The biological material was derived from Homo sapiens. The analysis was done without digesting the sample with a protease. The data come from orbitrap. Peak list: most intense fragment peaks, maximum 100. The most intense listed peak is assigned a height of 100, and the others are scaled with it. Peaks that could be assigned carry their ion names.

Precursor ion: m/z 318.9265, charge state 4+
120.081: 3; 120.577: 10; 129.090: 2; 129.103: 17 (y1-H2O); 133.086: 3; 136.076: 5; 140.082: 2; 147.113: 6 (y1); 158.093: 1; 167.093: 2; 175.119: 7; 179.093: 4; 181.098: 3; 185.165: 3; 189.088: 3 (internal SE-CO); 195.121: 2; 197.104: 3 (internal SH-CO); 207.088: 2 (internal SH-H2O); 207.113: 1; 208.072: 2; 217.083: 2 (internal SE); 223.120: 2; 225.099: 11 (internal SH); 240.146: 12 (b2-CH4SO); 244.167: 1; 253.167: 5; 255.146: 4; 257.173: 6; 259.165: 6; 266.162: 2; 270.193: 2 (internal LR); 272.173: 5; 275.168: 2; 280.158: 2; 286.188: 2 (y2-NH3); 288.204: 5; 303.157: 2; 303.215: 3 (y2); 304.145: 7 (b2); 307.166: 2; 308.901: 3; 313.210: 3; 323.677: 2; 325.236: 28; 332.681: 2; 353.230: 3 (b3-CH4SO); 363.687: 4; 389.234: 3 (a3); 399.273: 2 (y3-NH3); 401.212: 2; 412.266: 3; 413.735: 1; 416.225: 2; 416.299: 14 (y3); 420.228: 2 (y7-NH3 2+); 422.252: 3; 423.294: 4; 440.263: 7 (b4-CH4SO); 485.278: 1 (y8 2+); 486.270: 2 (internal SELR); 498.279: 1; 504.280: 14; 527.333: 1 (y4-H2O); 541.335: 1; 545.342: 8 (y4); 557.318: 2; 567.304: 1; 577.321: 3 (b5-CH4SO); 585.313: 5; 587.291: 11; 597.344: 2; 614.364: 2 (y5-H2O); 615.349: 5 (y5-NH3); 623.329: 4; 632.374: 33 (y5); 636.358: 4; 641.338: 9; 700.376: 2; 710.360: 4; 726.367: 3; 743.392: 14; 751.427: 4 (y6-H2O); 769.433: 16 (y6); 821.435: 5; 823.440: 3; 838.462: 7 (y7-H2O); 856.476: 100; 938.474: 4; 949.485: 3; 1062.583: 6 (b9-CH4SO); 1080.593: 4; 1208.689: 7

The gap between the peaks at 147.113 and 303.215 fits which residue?
A difference of 156.102 is observed; it matches arginine (R), residue mass 156.101.

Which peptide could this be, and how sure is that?
- RM[+15.9949]ISHSELRK	0.99

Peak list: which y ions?
y1, y2, y3, y4, y5, y6 and y8.